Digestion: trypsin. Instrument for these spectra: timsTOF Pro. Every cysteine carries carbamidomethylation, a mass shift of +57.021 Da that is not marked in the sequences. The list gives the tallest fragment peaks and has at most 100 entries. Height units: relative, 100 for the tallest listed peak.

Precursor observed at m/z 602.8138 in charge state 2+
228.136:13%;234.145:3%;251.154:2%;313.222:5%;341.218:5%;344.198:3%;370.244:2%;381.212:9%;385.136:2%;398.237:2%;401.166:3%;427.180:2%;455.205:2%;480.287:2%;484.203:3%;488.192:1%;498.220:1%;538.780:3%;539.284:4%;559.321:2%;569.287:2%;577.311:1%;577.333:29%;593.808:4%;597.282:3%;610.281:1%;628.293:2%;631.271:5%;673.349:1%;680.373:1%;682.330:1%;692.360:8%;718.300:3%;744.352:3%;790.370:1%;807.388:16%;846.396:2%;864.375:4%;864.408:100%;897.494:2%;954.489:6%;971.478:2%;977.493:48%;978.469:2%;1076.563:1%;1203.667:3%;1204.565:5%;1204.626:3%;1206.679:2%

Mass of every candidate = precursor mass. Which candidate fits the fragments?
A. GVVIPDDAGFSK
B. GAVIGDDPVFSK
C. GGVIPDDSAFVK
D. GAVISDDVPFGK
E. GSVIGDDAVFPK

The answer is GAVIGDDPVFSK, option B.

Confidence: 99%
Ions assigned: 864.41 is y8 | 977.49 is y9 | 577.33 is y5 | 807.39 is y7 | 228.14 is b3 | 381.21 is y3 | 692.36 is y6 | 341.22 is b4 | 313.22 is a4 | 593.81 is prec-H2O^2 | 1204.63 is prec | 401.17 is int. IGDD | 344.20 is int. PVF | 234.15 is y2 | 538.78 is y10^2 | 398.24 is b5 | 385.14 is int. GDDP | 370.24 is a5 | 427.18 is int. DDPV | 846.40 is y8-H2O | 559.32 is y5-H2O | 628.29 is b7 | 971.48 is b10 | 1076.56 is y10 | 610.28 is b7-H2O